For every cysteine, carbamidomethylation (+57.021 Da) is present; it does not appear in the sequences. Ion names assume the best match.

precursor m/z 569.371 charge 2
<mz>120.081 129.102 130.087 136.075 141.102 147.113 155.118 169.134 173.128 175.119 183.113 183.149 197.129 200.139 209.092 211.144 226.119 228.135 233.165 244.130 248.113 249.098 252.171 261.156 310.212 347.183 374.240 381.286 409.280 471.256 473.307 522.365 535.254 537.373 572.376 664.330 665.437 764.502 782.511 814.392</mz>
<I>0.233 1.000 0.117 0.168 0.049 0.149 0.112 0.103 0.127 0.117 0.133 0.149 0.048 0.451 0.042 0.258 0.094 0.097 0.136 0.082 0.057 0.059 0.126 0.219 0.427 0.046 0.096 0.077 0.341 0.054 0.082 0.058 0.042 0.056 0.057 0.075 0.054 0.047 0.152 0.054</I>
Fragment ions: 147.113 [y1 +K]; 261.156 [y2 +N]; 374.240 [y3 +I]; 473.307 [y4 +V]; 572.376 [y5 +V]; 782.511 [y7 +PI]; 228.135 [b2 +NL]; 665.437 [b6]; 764.502 [b7 +V]; 129.102 [y1-H2O]; 130.087 [y1-NH3]; 244.130 [y2-NH3]; 200.139 [a2]; 310.212 [internal PIV]; 409.280 [internal PIVV]; 522.365 [internal PIVVI]
Leading candidate: NLKPIVVINK (prob. 0.99)
Mods: none
Monoisotopic mass: 1136.7281 Da
Intensity explained: 59%
Specificity: one end was not made by the enzyme

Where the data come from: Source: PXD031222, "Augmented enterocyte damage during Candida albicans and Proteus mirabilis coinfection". Organisms in this study: Candida albicans and Proteus mirabilis HI4320. Experimental condition: strain: HI4320; medium: KBM cell culture medium; treatment: none (unconditioned medium); time: 5 h. The digestion used trypsin. These spectra were measured on Q Exactive HF.